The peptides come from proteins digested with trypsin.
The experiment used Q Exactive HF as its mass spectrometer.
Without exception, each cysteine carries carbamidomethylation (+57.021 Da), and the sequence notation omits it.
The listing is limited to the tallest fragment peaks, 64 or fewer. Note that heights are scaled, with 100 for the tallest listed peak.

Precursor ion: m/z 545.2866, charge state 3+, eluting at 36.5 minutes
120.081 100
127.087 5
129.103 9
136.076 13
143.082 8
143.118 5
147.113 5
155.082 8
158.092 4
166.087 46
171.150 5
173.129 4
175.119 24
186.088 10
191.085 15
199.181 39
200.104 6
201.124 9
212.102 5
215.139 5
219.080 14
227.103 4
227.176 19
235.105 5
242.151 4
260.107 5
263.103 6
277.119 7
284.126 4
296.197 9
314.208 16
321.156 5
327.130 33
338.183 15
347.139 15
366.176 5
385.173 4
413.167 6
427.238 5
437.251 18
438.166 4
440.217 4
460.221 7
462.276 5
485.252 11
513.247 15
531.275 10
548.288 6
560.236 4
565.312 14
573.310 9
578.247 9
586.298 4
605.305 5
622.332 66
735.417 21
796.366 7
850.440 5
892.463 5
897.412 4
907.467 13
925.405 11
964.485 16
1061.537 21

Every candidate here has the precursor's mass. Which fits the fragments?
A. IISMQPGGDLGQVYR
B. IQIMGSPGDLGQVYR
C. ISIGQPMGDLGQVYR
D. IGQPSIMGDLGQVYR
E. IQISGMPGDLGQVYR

IISMQPGGDLGQVYR, listed as A.

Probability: 0.99
Peak assignments:
- 622.332: y5
- 199.181: a2
- 327.130: internal-PGGD
- 175.119: y1
- 735.417: y6
- 1061.537: y10
- 227.176: b2
- 437.251: y3
- 314.208: b3
- 964.485: y9
- 347.139: internal-SMQ
- 338.183: y2
- 191.085: internal-SM-CO
- 219.080: internal-SM
- 565.312: y4
- 136.076: immonium Y
- 907.467: y8
- 531.275: y10(2+)
- 186.088: internal-GQ
- 296.197: b3-H2O
- 573.310: b5
- 201.124: internal-IS
- 155.082: internal-PG
- 460.221: internal-ISMQ
- 548.288: y4-NH3
- 260.107: internal-MQ
- 321.156: y2-NH3
- 850.440: y7
- 427.238: b4-H2O
- 127.087: internal-PG-CO
- 212.102: internal-PGG
- 605.305: y5-NH3
- 158.092: y1-NH3
- 173.129: internal-IS-CO
- 586.298: y11-H2O(2+)
- 440.217: internal-PGGDL